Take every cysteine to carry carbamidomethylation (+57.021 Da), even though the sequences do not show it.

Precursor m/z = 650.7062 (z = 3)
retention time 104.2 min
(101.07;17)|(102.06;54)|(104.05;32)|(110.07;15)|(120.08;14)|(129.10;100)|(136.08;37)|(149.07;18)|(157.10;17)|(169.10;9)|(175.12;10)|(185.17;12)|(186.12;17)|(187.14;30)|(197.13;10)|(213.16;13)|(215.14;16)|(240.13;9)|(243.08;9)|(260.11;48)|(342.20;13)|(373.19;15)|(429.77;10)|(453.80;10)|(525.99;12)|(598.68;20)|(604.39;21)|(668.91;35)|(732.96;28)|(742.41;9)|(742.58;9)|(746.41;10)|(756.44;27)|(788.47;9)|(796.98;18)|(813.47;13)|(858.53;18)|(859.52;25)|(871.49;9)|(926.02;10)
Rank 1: VGPANPSLQKVLDALNSVK (0.90)
Modified residues: none; Chemical formula: C86H148N24O27; Monoisotopic mass: 1949.0946 Da; Intensity explained: 26%; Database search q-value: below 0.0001; Neutral mass: 1949.097 Da; Order not fixed by the main ion series: P3-A4, P6-L12, D13-K19
Interpreted peaks: 101.07 -> imm Q, 129.10 -> a2, 157.10 -> b2, 598.68 -> y17 3+, 746.41 -> y7, 756.44 -> y14 2+, 813.47 -> y15 2+, 926.02 -> y18 2+

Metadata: The sample was taken from Mus musculus. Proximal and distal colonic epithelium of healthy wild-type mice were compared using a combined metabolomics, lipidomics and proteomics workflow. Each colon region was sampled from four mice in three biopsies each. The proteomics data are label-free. The sample: genotype: wild type; health: healthy. Proteolytic enzyme: trypsin. Spectra were acquired by HCD fragmentation; the instrument was Q Exactive HF-X.